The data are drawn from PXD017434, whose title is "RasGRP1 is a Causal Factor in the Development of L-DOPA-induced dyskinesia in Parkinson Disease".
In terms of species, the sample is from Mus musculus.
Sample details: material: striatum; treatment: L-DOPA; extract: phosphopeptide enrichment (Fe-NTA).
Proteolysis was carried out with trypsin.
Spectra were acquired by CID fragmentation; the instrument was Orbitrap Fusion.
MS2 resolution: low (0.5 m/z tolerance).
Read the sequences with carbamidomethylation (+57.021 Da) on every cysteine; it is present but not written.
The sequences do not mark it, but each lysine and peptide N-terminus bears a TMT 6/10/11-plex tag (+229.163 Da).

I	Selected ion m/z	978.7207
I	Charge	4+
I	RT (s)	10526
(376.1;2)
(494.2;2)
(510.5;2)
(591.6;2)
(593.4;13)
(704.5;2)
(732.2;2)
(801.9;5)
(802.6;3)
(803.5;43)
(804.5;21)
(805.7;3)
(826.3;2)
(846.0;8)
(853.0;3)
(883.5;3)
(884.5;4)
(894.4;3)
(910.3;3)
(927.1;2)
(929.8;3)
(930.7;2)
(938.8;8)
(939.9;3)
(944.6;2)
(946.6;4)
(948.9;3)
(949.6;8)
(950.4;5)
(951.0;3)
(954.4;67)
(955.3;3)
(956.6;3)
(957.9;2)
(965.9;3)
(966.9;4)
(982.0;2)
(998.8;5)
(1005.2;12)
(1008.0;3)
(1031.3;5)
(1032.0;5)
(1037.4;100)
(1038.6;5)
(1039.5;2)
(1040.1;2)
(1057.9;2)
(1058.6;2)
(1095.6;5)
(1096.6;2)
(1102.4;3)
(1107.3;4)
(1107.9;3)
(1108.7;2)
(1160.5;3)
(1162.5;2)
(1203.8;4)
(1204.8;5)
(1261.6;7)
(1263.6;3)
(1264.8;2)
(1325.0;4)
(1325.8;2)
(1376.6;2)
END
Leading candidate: YTVPLPS[+79.9663]PVQDSENLSGESGSFYEGTDDKVR 0.98
Modified residues: phosphorylation on S7
Precursor error: -0.5 ppm
Source protein: Microtubule-associated protein 2 (Map2, P20357)
Residues: 877-907
Taxon: Mus musculus
Order taken from the database: Y1-T2, P4-L5, S7-V9, Q10-D11, S12-E13, N14-S16, G17-R31
Peak labels: 938.8: y15(2+) | 1095.6: y18(2+) | 1203.8: y20(2+) | 1325.0: y22(2+) | 1005.2: y25(3+) | 1037.4: y26(3+) | 494.2: b2 | 593.4: b3 | 803.5: b5 | 1263.6: b9 | 954.4: p-H3PO4(4+) | 804.5: b5 iso1